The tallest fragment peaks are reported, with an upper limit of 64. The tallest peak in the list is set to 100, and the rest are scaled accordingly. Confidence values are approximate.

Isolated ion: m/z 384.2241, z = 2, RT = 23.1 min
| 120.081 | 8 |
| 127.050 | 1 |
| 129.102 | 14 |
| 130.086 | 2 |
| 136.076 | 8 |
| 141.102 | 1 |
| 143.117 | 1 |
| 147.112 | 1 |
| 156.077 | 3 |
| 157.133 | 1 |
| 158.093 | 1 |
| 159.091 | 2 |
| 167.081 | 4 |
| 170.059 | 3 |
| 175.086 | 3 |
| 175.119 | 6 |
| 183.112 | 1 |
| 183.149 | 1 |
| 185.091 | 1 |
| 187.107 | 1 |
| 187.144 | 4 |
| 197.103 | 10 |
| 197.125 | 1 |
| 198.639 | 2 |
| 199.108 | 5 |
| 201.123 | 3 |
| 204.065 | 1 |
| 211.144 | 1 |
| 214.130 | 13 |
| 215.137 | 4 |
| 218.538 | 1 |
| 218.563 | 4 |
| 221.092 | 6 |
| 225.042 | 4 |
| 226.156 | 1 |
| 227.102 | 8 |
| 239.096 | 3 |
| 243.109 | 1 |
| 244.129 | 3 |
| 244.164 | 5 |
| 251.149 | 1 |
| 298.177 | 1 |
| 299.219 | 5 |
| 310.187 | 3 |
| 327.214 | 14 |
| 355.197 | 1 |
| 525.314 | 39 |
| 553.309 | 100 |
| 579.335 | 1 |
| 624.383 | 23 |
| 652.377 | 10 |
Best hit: GRLPEVP (fair, 65%); alternatively GRIPEVP (speculative, 5%)
Neutral mass: 766.434 Da
Annotation under the best match:
- 215.137: y2
- 214.130: b2
- 327.214: b3
- 553.309: b5
- 652.377: b6
- 197.103: b2-NH3
- 310.187: b3-NH3
- 299.219: a3
- 525.314: a5
- 624.383: a6
- 183.149: int LP-CO
- 199.108: int PE-CO
- 211.144: int LP
- 227.102: int PE

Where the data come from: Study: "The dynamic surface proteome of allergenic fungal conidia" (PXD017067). The sample: organism: Alternaria alternata; material: resting conidia. Digestion of the proteins employed trypsin. The instrument in this experiment was Q Exactive.